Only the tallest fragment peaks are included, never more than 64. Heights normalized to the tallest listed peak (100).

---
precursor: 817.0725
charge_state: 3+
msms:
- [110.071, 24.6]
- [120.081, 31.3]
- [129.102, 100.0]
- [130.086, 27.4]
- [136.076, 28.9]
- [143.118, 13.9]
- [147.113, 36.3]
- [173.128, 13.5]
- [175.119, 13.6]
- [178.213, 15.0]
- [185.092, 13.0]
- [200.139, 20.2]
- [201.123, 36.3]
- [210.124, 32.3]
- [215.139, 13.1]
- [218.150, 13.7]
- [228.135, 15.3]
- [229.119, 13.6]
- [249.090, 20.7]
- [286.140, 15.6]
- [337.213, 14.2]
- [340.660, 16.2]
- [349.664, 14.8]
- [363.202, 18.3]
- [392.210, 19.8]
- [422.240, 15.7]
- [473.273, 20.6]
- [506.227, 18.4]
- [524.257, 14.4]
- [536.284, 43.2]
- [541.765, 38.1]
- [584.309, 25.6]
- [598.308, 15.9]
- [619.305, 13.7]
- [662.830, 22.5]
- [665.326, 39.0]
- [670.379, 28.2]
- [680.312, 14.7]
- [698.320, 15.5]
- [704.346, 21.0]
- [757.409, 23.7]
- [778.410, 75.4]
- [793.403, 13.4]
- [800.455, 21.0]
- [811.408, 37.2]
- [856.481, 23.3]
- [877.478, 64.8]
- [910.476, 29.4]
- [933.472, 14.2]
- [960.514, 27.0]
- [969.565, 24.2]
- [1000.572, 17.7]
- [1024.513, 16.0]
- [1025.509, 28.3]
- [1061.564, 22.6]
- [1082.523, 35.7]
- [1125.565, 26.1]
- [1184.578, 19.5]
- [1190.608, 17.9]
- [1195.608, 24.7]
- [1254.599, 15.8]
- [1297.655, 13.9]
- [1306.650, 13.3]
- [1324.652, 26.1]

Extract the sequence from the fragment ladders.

With a charge of 3+, the precursor at m/z 817.0725 amounts to 2448.196 Da as a neutral molecule.

For the y series, read from the C-terminus and start from water plus a proton (19.018):
y1 147.113: +128.095 = K
y2 218.150: +71.037 = A
y4 422.240: +204.090 = a gap that could be F + G
y5 536.284: +114.044 = N
y6 665.326: +129.042 = E
y7 778.410: +113.084 = L/I
y8 877.478: +99.068 = V
y9 1024.513: +147.035 = M(+15.99)
y10 1125.565: +101.052 = T
y11 1254.599: +129.034 = E
The whole peptide (MH+) lies 1194.60 above the last y ion, matching an unassigned stretch

We read the b series from the N-terminus, starting from a proton (1.007):
b ion 524.257: +523.250 = an unassigned stretch
b ion 698.320: +174.063 = perhaps S + S
b ion 811.408: +113.088 = L/I
b ion 910.476: +99.068 = V
b ion 1025.509: +115.033 = D
b ion 1082.523: +57.014 = G
b ion 1195.608: +113.085 = L/I
b ion 1324.652: +129.044 = E

Reading, N- to C-terminus: {523.250}{174.063}LVDGLETM[+15.9949]VLEN{204.090}AK (unresolved stretches are given as masses). L = Leu or Ile.

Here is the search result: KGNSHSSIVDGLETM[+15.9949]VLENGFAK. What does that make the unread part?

The gap of 523.250 is KGNSH, calculated 523.250.
The gap of 174.063 is SS, calculated 174.064.
The gap of 204.090 is GF, calculated 204.090.
Total: 2448.195 Da calculated, 2448.196 Da from the precursor.

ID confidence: near certain
Fragment ions: 147.113 (y1 +K); 218.150 (y2 +A); 422.240 (y4 +GF); 536.284 (y5 +N); 665.326 (y6 +E); 778.410 (y7 +L); 877.478 (y8 +V); 1024.513 (y9 +M[+15.9949]); 1125.565 (y10 +T); 1254.599 (y11 +E); 524.257 (b5); 698.320 (b7 +SS); 349.664 (b7++); 811.408 (b8 +I); 910.476 (b9 +V); 1025.509 (b10 +D); 1082.523 (b11 +G); 541.765 (b11++); 1195.608 (b12 +L); 598.308 (b12++); 1324.652 (b13 +E); 662.830 (b13++); 129.102 (y1-H2O); 130.086 (y1-NH3); 200.139 (y2-H2O); 201.123 (y2-NH3); 960.514 (y9-CH4SO); 1061.564 (y10-CH4SO); 1190.608 (y11-CH4SO); 680.312 (b7-H2O); 340.660 (b7-H2O++); 793.403 (b8-H2O); 1306.650 (b13-H2O); 704.346 (b14-H2O++); 249.090 (int TM[+15.9949]); 286.140 (int DGL); 110.071 (immonium H); 120.081 (immonium F)